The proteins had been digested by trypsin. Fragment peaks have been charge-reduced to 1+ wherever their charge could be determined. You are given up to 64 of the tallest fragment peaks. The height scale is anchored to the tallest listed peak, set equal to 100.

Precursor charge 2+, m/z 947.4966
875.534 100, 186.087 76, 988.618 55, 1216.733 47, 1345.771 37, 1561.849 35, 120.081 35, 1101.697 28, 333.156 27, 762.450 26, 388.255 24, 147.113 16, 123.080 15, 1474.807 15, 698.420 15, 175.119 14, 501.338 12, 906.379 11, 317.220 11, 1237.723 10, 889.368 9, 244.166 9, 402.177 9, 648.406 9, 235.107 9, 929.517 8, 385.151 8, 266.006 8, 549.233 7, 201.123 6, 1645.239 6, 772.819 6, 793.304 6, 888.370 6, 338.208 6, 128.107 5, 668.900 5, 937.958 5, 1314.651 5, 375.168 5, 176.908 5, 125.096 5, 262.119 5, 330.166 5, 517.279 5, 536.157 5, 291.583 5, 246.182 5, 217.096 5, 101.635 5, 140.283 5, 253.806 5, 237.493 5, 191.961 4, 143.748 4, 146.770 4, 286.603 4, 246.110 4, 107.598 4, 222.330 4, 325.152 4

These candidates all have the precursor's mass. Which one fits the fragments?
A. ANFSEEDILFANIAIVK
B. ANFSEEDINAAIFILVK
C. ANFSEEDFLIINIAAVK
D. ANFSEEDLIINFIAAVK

Result: D, ANFSEEDLIINFIAAVK. How many b and y ions does each candidate match? 14 for A, 13 for B, 14 for C and 19 for D.

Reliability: firm, 99%
Assignments:
875.534  y8
186.087  b2
988.618  y9
1216.733  y11
1345.771  y12
1561.849  y14
120.081  imm. F
1101.697  y10
333.156  b3
762.450  y7
388.255  y4
147.113  y1
1474.807  y13
501.338  y5
906.379  b8
317.220  y3
889.368  b8-NH3
402.177  b4-H2O
648.406  y6
235.107  internal-FS
549.233  b5
793.304  b7
888.370  b8-H2O
262.119  internal-NF
246.182  y2
217.096  internal-FS-H2O